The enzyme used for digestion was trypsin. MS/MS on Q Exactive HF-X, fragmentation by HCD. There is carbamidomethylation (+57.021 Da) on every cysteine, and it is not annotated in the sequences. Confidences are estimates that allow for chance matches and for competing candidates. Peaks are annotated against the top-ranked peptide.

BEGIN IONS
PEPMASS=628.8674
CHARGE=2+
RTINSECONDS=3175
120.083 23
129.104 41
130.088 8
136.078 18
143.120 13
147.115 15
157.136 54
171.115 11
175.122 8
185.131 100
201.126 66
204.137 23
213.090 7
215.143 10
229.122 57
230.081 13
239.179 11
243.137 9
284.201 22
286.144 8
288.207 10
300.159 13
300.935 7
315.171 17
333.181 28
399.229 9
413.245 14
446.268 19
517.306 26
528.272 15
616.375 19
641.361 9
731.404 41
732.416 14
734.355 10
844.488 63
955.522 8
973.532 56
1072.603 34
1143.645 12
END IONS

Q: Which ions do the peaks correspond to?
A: 147.12 y1, 204.14 y2, 333.18 y3, 446.27 y4, 517.31 y5, 616.38 y6, 731.40 y7, 844.49 y8, 973.53 y9, 1072.60 y10, 1143.65 y11, 185.13 b2, 284.20 b3, 413.25 b4, 641.36 b6, 129.10 y1-H2O, 130.09 y1-NH3, 315.17 y3-H2O, 955.52 y9-H2O, 157.14 a2, 143.12 internal-AV-CO, 171.12 internal-AV, 201.13 internal-VE-CO, 215.14 internal-EL-CO, 229.12 internal-VE, 243.14 internal-EL, 286.14 internal-DVA, 300.16 internal-AVE, 399.23 internal-LDVA

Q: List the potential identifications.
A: LAVELDVAIEGK
How sure: 99%

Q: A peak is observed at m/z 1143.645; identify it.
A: That's y11 at m/z 1143.645, in other words the last 11 residues (AVELDVAIEGK), charge 1+.

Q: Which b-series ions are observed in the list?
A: b2, b3, b4 and b6.